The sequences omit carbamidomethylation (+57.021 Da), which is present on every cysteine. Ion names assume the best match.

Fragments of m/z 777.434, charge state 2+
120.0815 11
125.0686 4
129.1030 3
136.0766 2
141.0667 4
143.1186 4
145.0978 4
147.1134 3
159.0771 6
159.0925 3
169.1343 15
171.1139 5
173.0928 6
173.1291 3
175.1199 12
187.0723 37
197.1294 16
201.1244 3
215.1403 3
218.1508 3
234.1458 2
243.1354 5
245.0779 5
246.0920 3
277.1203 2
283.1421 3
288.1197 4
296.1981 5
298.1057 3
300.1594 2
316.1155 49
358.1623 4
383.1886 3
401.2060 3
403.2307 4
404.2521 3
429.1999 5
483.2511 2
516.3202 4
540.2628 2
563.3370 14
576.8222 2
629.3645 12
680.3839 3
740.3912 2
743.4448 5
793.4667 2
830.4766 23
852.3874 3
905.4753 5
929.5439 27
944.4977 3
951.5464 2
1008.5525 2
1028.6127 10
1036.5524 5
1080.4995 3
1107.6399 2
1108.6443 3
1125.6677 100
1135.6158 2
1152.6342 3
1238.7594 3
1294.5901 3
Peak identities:
175.1199 y1
403.2307 y3
516.3202 y4
743.4448 y6
830.4766 y7
929.5439 y8
1028.6127 y9
1125.6677 y10
563.3370 y10^2
1238.7594 y11
187.0723 b2
316.1155 b3
429.1999 b4
1108.6443 y10-17
298.1057 b3-18
159.0771 a2
288.1197 a3
401.2060 a4
169.1343 int(PV-28)
197.1294 int(PV)
215.1403 int(EL-28)
243.1354 int(EL)
245.0779 int(DE)
296.1981 int(PVV)
358.1623 int(DEL)
Best hit: ADELPVVSNLILDR
Estimated probability: 0.99
Also possible: none
Chemical formula: C68H116N18O23
Calculated monoisotopic mass: 1552.8461 Da
Intensity explained: 72%
Source protein: Monocyte differentiation antigen CD14 (CD14, Q9TTT3)
Observed mass: 1552.853 Da
Order not shown by the fragments: A1-D2, N9-L10, L12-D13

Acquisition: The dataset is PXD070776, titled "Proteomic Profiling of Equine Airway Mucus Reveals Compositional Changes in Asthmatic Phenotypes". Sample organism: Equus caballus. Protease: trypsin. The fragmentation method was HCD, and the measurements were made on Q Exactive HF.